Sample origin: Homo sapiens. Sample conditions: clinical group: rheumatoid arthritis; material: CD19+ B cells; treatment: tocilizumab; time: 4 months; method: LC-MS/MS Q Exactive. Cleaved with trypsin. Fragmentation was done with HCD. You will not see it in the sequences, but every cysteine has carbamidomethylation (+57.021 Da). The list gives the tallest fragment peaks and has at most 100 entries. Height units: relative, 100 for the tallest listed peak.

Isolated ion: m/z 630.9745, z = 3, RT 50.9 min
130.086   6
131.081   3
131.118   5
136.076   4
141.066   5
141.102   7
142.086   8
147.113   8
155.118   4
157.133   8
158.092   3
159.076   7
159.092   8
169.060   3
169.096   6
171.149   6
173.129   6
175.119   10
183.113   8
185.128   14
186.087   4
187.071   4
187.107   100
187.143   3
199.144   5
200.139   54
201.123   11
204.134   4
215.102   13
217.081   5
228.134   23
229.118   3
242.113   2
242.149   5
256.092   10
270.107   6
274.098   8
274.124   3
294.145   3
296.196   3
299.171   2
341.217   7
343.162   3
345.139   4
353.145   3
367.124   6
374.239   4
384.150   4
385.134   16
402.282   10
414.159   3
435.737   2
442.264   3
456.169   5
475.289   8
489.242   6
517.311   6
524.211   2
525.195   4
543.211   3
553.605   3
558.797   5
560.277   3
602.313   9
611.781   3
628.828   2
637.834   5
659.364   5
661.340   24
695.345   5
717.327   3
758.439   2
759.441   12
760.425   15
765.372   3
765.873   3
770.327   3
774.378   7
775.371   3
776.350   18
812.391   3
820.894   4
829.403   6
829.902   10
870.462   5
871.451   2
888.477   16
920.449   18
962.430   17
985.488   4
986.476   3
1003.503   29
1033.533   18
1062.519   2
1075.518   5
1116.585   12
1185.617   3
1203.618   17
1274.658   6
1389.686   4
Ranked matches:
* DVQGTDASLDEELDRVK selected as M+1, probability 90%
Mods: none
Elemental formula: C77H128N22O33
Calculated mass: 1888.9014 Da
Protein match: Stomatin-like protein 2, mitochondrial (STOML2, Q9UJZ1)
Protein positions: 338-354
Organism: Homo sapiens
Residues whose order the peaks leave open: D1-V2, G4-T5, E12-L13, R15-V16
Peaks accounted for: [(187.107, "a2"), (1003.503, "y8"), (1203.618, "y10"), (888.477, "y7"), (215.102, "b2"), (1116.585, "y9"), (759.441, "y6"), (402.282, "y3"), (829.902, "y15-NH3++"), (602.313, "y10++"), (147.113, "y1"), (774.378, "y14++"), (829.403, "y15-H2O++"), (517.311, "y4"), (1274.658, "y11"), (130.086, "y1-NH3"), (558.797, "y9++"), (637.834, "y11++"), (695.345, "y12++"), (870.462, "y7-H2O"), (345.139, "GTDA internal"), (1389.686, "y12"), (985.488, "y8-H2O"), (986.476, "y8-NH3"), (343.162, "b3"), (765.873, "y14-NH3++"), (765.372, "y14-H2O++"), (1185.617, "y10-H2O"), (871.451, "y7-NH3"), (435.737, "y7-H2O++"), (628.828, "y11-H2O++")]